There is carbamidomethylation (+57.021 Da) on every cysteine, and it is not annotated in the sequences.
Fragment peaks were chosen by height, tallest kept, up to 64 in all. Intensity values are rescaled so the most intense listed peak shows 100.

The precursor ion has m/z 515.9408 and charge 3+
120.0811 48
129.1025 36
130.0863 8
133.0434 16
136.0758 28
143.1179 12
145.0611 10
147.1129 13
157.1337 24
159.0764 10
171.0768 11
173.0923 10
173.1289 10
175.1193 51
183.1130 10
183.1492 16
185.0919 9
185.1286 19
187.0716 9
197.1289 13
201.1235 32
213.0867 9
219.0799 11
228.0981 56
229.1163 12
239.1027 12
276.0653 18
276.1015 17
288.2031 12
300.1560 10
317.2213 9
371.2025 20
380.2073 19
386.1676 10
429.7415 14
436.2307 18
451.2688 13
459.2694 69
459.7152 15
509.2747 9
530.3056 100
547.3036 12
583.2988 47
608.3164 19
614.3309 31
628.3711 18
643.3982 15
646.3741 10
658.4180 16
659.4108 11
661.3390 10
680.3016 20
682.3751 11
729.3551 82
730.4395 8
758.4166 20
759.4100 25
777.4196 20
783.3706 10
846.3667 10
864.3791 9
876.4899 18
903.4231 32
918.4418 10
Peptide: ATKDVICDLAGQVR [confident, 99%]
Theoretical neutral mass: 1544.7981 Da | Precursor mass error: +1.6 ppm | Intensity explained: 28% | Bond coverage: 7 of 13
Matched peaks: 133.04 immonium C(cam); 173.09 b2; 175.12 y1; 300.16 int DLA; 371.20 y7-NH3^2+; 459.27 y4; 530.31 y5; 628.37 b6; 643.40 y6; 758.42 y7; 903.42 b8; 918.44 y8

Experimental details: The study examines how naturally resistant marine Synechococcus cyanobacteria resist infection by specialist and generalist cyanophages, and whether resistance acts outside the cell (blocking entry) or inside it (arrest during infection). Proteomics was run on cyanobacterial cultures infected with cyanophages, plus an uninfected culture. The sample: organism: Synechococcus; treatment: cyanophage infection. Proteins were cut into peptides with trypsin. Instrument and fragmentation method: Q Exactive, HCD.